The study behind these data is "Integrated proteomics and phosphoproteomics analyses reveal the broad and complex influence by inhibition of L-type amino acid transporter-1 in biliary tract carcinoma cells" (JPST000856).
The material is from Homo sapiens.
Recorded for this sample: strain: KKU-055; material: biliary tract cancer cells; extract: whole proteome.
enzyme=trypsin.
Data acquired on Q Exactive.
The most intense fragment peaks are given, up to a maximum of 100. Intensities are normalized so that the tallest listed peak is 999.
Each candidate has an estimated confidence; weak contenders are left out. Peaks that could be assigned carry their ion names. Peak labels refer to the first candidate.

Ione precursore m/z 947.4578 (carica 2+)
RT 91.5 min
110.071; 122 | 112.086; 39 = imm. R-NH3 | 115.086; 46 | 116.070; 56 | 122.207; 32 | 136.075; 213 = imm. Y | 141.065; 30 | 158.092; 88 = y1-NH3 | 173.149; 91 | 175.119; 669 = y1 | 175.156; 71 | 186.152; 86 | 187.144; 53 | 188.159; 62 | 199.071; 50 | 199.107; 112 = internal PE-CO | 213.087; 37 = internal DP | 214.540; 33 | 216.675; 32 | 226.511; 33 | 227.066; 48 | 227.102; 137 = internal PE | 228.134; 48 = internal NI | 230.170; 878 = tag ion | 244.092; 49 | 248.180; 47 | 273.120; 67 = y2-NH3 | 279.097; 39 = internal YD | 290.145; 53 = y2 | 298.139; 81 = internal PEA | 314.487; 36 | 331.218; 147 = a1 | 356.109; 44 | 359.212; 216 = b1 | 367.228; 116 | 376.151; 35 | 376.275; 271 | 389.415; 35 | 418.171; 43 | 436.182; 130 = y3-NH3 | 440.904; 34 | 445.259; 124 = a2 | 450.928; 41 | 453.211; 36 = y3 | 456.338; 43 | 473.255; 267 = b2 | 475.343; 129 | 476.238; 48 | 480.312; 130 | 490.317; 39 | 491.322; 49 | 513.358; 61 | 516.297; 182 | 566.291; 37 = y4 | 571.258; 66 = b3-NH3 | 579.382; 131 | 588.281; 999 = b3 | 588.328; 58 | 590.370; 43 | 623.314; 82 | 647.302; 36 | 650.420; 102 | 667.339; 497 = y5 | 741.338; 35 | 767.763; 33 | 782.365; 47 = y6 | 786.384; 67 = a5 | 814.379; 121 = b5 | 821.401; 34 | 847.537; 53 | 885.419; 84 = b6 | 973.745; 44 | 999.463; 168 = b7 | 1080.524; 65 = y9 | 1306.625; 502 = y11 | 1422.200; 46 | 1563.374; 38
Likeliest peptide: [TMT6plex]-ENDPEANIDTIYDR (prob. 99%)
PTMs: a TMT 6/10/11-plex tag on the N-terminus; Intensity explained: 67%; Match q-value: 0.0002; Protein's organism: Homo sapiens; Measured neutral mass: 1892.901 Da; Order not shown by the fragments: P4-E5